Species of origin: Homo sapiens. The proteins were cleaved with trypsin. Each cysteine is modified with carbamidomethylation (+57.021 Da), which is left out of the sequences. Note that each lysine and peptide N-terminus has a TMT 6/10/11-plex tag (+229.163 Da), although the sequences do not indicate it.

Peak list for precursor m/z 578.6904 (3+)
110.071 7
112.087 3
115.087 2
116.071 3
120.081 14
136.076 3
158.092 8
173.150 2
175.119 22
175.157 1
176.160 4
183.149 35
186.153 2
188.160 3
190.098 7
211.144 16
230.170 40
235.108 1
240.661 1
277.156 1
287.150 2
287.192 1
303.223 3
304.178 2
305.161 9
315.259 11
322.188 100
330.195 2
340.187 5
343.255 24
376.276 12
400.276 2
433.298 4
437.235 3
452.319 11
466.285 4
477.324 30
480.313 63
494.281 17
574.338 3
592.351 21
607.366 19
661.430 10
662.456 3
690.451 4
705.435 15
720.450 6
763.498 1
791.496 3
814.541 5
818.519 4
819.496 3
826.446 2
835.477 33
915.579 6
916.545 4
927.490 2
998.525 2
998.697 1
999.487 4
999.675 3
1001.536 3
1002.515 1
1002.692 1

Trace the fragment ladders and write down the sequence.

The precursor has m/z 578.6904 and charge 3+, which gives a neutral mass of 1733.049 Da.

y ladder from the C-terminus, baseline water + proton = 19.018:
y1 376.276: +357.258 = K(+229.16)
y2 477.324: +101.048 = T
y3 592.351: +115.027 = D
y4 705.435: +113.084 = L/I
y5 818.519: +113.084 = L/I
y6 915.579: +97.060 = P
Taking the last y ion from MH+ leaves 818.48 = a gap, not read here

b ions: N-terminus first, starting mass one proton (1.007):
b1 343.255: +342.248 = L/I with the terminal +229.16
b2 480.313: +137.058 = H
b4 690.451: +210.138 = a gap consistent with L/I + P
b5 819.496: +129.045 = E
b6 916.545: +97.049 = P

These steps get as far as LH(210.138 Da)EPLLDTK, leaving the gaps open. Each L may be isoleucine.

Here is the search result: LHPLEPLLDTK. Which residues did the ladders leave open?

- PL: calculated 210.137, observed 210.138
Total: 1733.049 Da calculated, 1733.049 Da from the precursor.

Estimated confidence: 0.99
What each peak is: Imm-H 110.071; intact tag 230.170; b2^2+ 240.661; a1 315.259; int. PLE 340.187; b1 343.255; y1 376.276; a2 452.319; y2 477.324; b2 480.313; y3-H2O 574.338; y3 592.351; a4 662.456; b4 690.451; y4 705.435; a5 791.496; y5 818.519; b5 819.496; y6 915.579; b6 916.545